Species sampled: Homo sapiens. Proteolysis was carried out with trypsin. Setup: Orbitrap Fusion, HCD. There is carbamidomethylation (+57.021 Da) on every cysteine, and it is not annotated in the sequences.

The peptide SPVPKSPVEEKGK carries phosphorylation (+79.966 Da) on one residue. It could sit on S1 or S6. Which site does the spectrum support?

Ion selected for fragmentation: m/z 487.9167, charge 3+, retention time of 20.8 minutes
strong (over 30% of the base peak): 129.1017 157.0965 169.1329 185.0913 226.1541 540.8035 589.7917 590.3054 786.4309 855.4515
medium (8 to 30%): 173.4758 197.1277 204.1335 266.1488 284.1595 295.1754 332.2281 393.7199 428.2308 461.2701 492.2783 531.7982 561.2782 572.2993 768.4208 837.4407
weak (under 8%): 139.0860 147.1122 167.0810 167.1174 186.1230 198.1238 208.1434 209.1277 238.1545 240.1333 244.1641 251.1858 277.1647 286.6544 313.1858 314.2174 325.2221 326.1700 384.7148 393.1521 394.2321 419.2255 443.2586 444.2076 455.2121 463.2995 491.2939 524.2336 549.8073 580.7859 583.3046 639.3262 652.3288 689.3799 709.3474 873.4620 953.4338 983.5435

It is on S6, making the peptide SPVPKS[+79.9663]PVEEKGK. A fit to b2 at 185.0913, b3 at 284.1595 and y10^2+ at 589.7917 is obtained with S6 and not with S1.

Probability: 99%
Fragment annotation:
mz,ion
226.1541,internal PK
129.1017,y1-H2O
185.0913,b2
157.0965,a2
169.1329,internal PV-CO
540.8035,y10-H3PO4^2+
855.4515,y8-H3PO4
786.4309,y7
589.7917,y10^2+
204.1335,y2
197.1277,internal PV
332.2281,y3
266.1488,b3-H2O
572.2993,y5-H2O
284.1595,b3
461.2701,y4
428.2308,y8-H3PO4^2+
393.7199,y7^2+
492.2783,b5-NH3
768.4208,y7-H2O
689.3799,y6
186.1230,y2-H2O
147.1122,y1
325.2221,internal VPK
983.5435,y9-H3PO4
491.2939,b5-H2O
583.3046,internal PVEEK
443.2586,y4-H2O
953.4338,y8
580.7859,y10-H2O^2+
639.3262,y11^2+
314.2174,y3-H2O
167.0810,b2-H2O
455.2121,internal PVEE
393.1521,internal PKS[+79.9663]
444.2076,internal EEKG
326.1700,internal PVE
286.6544,y5-H2O^2+
384.7148,y7-H2O^2+